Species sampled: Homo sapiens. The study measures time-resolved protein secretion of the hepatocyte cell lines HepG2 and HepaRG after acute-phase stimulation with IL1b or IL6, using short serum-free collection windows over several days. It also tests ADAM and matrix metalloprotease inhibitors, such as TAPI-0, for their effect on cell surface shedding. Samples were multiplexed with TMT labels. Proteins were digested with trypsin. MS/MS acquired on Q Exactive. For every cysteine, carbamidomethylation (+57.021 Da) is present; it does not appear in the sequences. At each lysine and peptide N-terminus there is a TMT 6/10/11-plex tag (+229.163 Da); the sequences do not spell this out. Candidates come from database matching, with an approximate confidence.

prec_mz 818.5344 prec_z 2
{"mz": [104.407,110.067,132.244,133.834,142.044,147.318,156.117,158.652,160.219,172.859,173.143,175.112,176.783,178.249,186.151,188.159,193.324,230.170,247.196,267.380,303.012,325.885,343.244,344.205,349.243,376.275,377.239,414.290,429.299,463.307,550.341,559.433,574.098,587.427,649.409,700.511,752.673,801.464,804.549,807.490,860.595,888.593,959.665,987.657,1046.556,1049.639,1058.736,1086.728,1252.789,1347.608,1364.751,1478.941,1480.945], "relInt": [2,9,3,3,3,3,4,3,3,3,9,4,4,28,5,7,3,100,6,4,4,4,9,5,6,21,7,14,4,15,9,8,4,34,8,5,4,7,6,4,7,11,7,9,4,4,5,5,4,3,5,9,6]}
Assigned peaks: {"y1+": 376.275, "y2+": 463.307, "y3+": 550.341, "y4+": 649.409, "y8+": 1049.639, "b1+": 587.427, "b2+": 700.511, "b4+": 888.593, "b5+": 987.657, "b6+": 1086.728, "a1+": 559.433, "a4+": 860.595, "a5+": 959.665, "a6+": 1058.736, "intact tag": 230.170}
Peptide call: KISTVVSSK (prob. 99%)
Modified residues: only the fixed ones
Calculated mass: 1635.0539 Da
Cleavages seen: 7 of 8
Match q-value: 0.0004
Source protein: Signal recognition particle 14 kDa protein (SRP14, P37108)
Position in protein: 66-74